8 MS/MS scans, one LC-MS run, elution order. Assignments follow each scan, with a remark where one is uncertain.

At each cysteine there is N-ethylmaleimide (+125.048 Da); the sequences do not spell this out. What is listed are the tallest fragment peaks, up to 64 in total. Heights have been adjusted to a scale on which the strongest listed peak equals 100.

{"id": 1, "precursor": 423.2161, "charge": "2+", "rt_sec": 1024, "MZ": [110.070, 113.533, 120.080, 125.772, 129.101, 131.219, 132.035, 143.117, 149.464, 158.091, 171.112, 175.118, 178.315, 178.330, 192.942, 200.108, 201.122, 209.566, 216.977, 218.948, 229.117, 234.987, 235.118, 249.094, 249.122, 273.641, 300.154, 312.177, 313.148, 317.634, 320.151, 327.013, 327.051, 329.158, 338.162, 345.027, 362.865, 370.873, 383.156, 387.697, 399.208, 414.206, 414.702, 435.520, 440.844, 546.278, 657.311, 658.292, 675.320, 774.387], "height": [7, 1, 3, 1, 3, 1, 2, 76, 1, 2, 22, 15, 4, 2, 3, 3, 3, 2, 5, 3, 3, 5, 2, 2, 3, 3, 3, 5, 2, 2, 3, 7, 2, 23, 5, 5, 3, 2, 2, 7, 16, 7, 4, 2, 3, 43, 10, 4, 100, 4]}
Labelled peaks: H immonium = 110.070; F immonium = 120.080; a2 = 143.117; y1-NH3 = 158.091; b2 = 171.112; y1 = 175.118; int(VE-CO) = 201.122; int(VE) = 229.117; y4(2+) = 273.641; b3 = 300.154; y2 = 312.177; y5-H2O(2+) = 329.158; y5(2+) = 338.162; y6(2+) = 387.697; y3 = 399.208; prec-H2O(2+) = 414.206; prec-NH3(2+) = 414.702; y4 = 546.278; y5-H2O = 657.311; y5-NH3 = 658.292; y5 = 675.320; y6 = 774.387
Best hit: AVEFSHR (secure)
Modifications: none
Share of listed intensity explained: 83%
Bonds covered: 6 of 6
Order not fixed by the main ion series: none

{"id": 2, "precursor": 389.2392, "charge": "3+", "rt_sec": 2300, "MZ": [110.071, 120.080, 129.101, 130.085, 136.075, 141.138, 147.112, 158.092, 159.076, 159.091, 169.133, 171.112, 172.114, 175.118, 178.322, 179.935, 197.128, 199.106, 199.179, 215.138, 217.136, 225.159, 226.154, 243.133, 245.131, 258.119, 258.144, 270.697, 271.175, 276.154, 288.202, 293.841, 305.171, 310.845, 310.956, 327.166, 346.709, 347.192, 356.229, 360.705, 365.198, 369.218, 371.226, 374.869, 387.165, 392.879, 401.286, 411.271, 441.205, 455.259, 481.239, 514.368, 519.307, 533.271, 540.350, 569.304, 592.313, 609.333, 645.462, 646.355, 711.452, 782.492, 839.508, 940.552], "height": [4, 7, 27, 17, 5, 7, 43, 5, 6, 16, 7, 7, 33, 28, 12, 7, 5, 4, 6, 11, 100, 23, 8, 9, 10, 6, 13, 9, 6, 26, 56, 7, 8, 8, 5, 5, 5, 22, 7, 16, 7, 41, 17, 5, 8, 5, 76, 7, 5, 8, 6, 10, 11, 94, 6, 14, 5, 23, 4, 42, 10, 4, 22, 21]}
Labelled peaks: y1-NH3 = 158.092; y1 = 175.118; b2 = 226.154; y2-NH3 = 271.175; b6-H2O(2+) = 276.154; y2 = 288.202; int(PTGA) = 327.166; y6(2+) = 356.229; y3 = 401.286; int(PTGAN) = 441.205; b5 = 455.259; y4 = 514.368; y10(2+) = 519.307; b6 = 569.304; y6 = 711.452; y7 = 782.492; y8 = 839.508; y9 = 940.552
Best hit: KPTGANT[Dehydrated]LLLR (probable)
Modifications: dehydration on T7
Share of listed intensity explained: 31%
Bonds covered: 10 of 10
Order not fixed by the main ion series: none

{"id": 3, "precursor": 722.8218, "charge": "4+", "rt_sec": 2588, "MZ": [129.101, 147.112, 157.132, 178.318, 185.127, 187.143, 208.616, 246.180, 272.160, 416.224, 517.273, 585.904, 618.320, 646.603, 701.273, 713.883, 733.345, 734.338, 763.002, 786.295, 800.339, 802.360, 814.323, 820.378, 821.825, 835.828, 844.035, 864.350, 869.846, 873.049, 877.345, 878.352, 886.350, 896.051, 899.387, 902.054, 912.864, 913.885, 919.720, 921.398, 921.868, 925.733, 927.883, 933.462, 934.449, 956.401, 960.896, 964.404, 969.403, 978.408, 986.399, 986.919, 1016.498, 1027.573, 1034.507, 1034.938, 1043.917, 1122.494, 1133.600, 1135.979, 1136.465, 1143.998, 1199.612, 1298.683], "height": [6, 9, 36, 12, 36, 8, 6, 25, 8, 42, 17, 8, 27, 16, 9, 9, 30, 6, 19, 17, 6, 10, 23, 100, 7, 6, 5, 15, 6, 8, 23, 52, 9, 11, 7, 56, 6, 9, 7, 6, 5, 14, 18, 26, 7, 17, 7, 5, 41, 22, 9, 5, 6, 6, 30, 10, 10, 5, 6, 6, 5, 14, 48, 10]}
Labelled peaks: a2 = 157.132; b2 = 185.127; y4(2+) = 208.616; b3 = 272.160; y4 = 416.224; y5 = 517.273; y6 = 618.320; y7 = 733.345; y8-H2O = 802.360; y8 = 820.378; y9 = 933.462; y10-H2O = 1016.498; y10 = 1034.507; y23(2+) = 1143.998
Best hit: LASSNEPSSSSSASAPEQVTISDTTPSGR, carrying a calcium ion in place of two protons (+37.947 Da) at an undetermined site (uncertain)

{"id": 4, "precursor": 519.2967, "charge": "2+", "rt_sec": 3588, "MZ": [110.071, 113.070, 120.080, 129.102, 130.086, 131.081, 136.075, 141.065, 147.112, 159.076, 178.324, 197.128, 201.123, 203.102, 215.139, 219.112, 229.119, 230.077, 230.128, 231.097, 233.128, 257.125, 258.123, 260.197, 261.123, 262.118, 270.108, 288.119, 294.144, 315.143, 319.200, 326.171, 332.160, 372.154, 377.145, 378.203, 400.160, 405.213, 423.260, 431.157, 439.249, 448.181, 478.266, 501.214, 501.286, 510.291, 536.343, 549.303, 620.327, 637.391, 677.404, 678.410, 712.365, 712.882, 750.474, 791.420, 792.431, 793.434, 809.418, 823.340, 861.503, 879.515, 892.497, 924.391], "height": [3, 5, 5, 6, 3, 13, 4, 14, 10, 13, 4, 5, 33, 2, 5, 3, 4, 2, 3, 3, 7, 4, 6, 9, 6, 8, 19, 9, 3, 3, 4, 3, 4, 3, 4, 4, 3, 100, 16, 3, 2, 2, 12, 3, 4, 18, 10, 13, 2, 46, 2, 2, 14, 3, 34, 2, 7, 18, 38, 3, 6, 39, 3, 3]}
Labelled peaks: y1-H2O = 129.102; y1-NH3 = 130.086; a2 = 131.081; Y immonium = 136.075; b2-H2O = 141.065; y1 = 147.112; b2 = 159.076; int(IT-H2O) = 197.128; int(TE-CO) = 203.102; int(IT) = 215.139; int(TE) = 231.097; y2 = 260.197; b3-H2O = 270.108; b3 = 288.119; y5(2+) = 319.200; int(TLY) = 378.203; y3 = 423.260; prec-H2O(2+) = 510.291; y4 = 536.343; y5 = 637.391; y6 = 750.474; y7-H2O = 861.503; y7 = 879.515
Best hit: GTEITLYLK (secure)
Modifications: none
Share of listed intensity explained: 46%
Bonds covered: 7 of 8
Order not fixed by the main ion series: G1-T2

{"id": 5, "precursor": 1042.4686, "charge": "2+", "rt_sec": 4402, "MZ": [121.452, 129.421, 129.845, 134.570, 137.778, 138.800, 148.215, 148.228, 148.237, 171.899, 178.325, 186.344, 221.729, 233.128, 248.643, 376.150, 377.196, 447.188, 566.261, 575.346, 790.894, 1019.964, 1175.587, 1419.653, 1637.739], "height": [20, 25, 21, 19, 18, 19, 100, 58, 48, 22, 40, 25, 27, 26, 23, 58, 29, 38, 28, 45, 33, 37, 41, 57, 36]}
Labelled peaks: a2 = 233.128; b3 = 376.150; y3 = 377.196; b4 = 447.188; y5 = 575.346; y11 = 1175.587; y13 = 1419.653; y15 = 1637.739
Best hit: PYDAFADEGADEEVVVETK (probable)
Modifications: none
Share of listed intensity explained: 37%
Bonds covered: 6 of 18
Order not fixed by the main ion series: P1-D3, F5-A6, D7-E8, G9-V14, E17-K19

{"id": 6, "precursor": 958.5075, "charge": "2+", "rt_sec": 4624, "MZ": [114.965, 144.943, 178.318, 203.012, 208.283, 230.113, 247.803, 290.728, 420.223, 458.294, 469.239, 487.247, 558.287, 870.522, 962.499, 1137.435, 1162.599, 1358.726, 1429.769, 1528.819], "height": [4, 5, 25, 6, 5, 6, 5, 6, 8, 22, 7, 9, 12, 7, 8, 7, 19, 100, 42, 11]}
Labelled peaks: int(TQ) = 230.113; y3 = 420.223; b5-H2O = 469.239; b5 = 487.247; b6 = 558.287; y8 = 962.499; y10 = 1162.599; y12 = 1358.726; y13 = 1429.769; y14 = 1528.819
Best hit: ASTQVAPVSLSNIEVSWK (probable)
Modifications: none
Share of listed intensity explained: 71%
Bonds covered: 6 of 17
Order not fixed by the main ion series: A1-Q4, P7-V8, S9-L10, S11-V15, S16-K18

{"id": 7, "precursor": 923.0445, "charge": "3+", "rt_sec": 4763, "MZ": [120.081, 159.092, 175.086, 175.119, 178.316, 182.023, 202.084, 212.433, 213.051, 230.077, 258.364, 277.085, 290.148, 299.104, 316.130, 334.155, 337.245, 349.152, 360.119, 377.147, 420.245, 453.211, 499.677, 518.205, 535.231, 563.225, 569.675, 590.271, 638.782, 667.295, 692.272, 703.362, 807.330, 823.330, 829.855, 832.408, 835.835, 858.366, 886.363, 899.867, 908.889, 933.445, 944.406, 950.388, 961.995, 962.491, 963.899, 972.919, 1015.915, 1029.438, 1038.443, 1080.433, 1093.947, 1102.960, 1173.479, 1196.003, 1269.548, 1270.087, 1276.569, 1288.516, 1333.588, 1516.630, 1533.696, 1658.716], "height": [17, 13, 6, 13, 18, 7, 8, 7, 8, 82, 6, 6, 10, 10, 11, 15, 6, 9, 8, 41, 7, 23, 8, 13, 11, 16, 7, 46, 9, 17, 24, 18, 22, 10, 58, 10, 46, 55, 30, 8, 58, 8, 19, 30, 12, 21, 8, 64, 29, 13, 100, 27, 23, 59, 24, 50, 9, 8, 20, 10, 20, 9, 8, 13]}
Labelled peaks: F immonium = 120.081; W immonium = 159.092; y1 = 175.119; a2 = 202.084; b2-NH3 = 213.051; b2 = 230.077; y2 = 290.148; a3 = 349.152; b3-NH3 = 360.119; b3 = 377.147; y3 = 453.211; a4 = 535.231; b4 = 563.225; y4 = 590.271; b5 = 692.272; y5 = 703.362; y6 = 832.408; y7 = 933.445; y16(2+) = 963.899
Best hit: DNFWEM[Oxidation]GATGPCGPCTEIHYDR isolated at M+2 (favoured) or DNFW[Oxidation]EMGATGPCGPCTEIHYDR isolated at M+2 (outside chance)
These differ only in where the modification sits.

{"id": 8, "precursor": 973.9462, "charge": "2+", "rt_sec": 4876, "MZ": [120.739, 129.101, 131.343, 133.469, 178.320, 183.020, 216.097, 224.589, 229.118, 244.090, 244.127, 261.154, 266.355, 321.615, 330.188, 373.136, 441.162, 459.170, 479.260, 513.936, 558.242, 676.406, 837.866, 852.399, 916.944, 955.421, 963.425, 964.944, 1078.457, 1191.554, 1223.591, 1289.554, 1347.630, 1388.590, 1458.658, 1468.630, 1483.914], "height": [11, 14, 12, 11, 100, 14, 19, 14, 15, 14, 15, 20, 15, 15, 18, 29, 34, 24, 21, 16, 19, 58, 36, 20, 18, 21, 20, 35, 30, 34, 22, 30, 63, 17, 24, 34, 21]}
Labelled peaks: y1-H2O = 129.101; a3 = 216.097; int(EV) = 229.118; b3 = 244.090; y2-NH3 = 244.127; y2 = 261.154; b4 = 373.136; y4 = 479.260; y15(2+) = 852.399; y8 = 963.425; prec-H2O(2+) = 964.944; y9 = 1078.457; y10 = 1191.554; y12 = 1347.630; y13-NH3 = 1458.658; b14 = 1468.630
Best hit: GADEVQGVLDHMTDFANK (probable)
Modifications: none
Share of listed intensity explained: 44%
Bonds covered: 8 of 17
Order not fixed by the main ion series: G1-D3, V5-Q6, G7-V8, H11-D14, F15-A16, N17-K18

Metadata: Species in the dataset: Yarrowia lipolytica and Rhodotorula toruloides. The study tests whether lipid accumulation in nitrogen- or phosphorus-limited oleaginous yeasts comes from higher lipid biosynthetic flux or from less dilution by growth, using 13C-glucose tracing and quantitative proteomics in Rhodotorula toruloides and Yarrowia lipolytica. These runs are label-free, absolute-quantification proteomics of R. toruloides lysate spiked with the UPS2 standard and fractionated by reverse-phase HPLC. Recorded for this sample: strain: IFO0880; material: cells; method: label-free data-dependent acquisition, Orbitrap Fusion Lumos. enzyme=trypsin. Precursor fragmentation: HCD.